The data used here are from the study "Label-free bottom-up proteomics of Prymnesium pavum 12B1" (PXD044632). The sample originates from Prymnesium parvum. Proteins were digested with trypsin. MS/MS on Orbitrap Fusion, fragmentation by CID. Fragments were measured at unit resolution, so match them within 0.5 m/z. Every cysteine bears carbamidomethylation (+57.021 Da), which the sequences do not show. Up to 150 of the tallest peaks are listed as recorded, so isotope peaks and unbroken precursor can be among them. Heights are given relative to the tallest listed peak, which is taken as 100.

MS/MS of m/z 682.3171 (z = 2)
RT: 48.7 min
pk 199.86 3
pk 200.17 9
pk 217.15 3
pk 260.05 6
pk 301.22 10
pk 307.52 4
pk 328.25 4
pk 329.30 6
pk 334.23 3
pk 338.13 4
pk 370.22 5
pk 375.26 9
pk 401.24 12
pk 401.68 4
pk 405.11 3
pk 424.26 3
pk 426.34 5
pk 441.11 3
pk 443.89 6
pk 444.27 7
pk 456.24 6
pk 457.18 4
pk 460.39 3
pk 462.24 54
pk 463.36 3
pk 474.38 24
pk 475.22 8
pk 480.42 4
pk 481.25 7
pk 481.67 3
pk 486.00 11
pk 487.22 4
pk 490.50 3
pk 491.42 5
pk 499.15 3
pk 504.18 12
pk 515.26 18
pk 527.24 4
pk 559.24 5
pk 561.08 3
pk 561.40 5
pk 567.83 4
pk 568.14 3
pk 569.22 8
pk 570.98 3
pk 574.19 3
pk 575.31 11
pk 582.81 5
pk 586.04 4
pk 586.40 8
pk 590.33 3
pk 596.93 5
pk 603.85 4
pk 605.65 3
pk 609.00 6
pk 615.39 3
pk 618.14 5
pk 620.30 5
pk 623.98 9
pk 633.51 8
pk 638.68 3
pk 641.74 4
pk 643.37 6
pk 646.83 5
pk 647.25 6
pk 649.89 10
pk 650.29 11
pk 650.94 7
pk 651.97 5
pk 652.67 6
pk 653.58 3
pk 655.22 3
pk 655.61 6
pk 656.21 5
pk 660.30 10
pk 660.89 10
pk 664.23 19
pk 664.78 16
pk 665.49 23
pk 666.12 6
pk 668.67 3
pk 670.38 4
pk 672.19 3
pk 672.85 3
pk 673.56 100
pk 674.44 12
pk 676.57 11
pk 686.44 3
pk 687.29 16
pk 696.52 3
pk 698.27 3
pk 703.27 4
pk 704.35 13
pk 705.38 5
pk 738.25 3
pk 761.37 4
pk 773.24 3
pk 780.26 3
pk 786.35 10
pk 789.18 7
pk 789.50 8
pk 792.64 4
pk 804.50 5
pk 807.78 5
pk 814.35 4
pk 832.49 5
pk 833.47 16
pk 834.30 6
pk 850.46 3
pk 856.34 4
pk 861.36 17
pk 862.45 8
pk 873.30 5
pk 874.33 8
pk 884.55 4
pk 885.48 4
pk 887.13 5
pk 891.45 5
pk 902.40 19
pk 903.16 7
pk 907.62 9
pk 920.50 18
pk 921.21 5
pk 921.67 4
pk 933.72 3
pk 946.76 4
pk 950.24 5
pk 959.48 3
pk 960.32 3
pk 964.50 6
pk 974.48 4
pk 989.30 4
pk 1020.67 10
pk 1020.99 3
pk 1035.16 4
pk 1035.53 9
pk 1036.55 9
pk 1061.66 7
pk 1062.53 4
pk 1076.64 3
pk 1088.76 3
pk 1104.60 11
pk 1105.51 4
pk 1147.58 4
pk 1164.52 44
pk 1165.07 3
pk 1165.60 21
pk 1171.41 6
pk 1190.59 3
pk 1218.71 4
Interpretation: AQEDSEEISSLR, almost certain
PTMs: none | Chemical formula: C54H90N16O25 | Monoisotopic mass: 1362.6263 Da | Matched intensity: 29% | Cleavages seen: 8 of 11 | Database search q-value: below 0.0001 | Protein match: Cilia- and flagella-associated protein 58 central coiled coil domain-containing protein (AB1Y20_019244, A0AB34JQT7) | Protein positions: 81-92 | Species: Prymnesium parvum
Peak identities: 200.17 [b2] | 301.22 [a3] | 375.26 [y3] | 462.24 [y4] | 463.36 [y4 iso1] | 575.31 [y5] | 660.30 [b6] | 673.56 [precursor-H2O++] | 704.35 [y6] | 705.38 [y6 iso1] | 833.47 [y7] | 834.30 [y7 iso1] | 902.40 [b8] | 920.50 [y8] | 1035.53 [y9] | 1164.52 [y10]